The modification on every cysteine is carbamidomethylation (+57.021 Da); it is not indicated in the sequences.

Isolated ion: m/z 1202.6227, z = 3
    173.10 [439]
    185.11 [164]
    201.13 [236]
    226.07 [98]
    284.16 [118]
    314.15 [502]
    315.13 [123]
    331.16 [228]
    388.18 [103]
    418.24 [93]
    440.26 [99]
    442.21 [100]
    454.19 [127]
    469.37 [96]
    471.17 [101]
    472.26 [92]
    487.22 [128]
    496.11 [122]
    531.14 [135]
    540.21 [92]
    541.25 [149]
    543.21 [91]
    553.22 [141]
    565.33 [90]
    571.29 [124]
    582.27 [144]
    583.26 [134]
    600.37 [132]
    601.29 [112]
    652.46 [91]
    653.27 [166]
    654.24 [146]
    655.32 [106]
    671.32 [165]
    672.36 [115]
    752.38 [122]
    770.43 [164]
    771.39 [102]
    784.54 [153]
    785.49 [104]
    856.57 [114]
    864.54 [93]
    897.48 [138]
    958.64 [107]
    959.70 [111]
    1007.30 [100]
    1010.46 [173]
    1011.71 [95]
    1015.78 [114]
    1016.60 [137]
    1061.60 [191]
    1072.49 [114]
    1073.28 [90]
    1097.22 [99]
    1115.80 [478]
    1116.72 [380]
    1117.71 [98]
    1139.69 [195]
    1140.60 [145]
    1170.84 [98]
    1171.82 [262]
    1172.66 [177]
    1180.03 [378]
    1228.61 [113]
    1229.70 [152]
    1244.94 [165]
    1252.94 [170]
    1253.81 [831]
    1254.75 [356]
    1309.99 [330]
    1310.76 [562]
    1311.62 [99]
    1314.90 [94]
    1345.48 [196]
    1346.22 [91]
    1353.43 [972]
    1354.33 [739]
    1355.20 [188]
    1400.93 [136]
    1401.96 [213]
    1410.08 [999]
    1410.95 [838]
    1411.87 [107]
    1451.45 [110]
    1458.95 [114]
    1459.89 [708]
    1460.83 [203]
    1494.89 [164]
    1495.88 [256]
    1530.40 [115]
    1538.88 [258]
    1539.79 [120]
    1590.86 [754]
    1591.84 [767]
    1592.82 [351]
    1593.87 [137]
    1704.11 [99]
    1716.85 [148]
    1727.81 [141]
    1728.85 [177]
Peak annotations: 185.11 y1+ | 314.15 y2+ | 784.54 y6+ | 897.48 y7+ | 1010.46 y8+ | 1139.69 y9+ | 1590.86 y13+ | 1727.81 y14+ | 864.54 y14++ | 958.64 y16++ | 1015.78 y17++ | 1072.49 y18++ | 1115.80 y19++ | 1180.03 y20++ | 1309.99 y22++ | 1353.43 y23++ | 1410.08 y24++ | 1494.89 y26++ | 201.13 b2+ | 531.14 b5+ | 653.27 y5-NH3+ | 284.16 b3-H2O+ | 671.32 b7-H2O+ | 770.43 b8-H2O+ | 1346.22 b25-H2O++ | 173.10 a2+ | 1140.60 y9+ 13C | 1591.84 y13+ 13C | 1728.85 y14+ 13C
Best hit: SITNDSAVLSLFQSINGMHPQLLELLNQLDER(+10)
Estimated confidence: 0.99
Chemical formula: C150[13C]6H255N39[15N]4O52S
Error: +0.8 ppm

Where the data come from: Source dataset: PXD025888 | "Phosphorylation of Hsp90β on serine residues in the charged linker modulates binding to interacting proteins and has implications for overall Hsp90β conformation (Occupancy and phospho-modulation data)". Organism: Homo sapiens. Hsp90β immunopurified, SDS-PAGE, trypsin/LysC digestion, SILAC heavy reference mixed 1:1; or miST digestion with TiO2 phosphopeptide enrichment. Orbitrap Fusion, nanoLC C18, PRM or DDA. The mass spectrometer used for acquisition was Orbitrap Fusion. The fragment scans are low resolution (about ±0.5 m/z).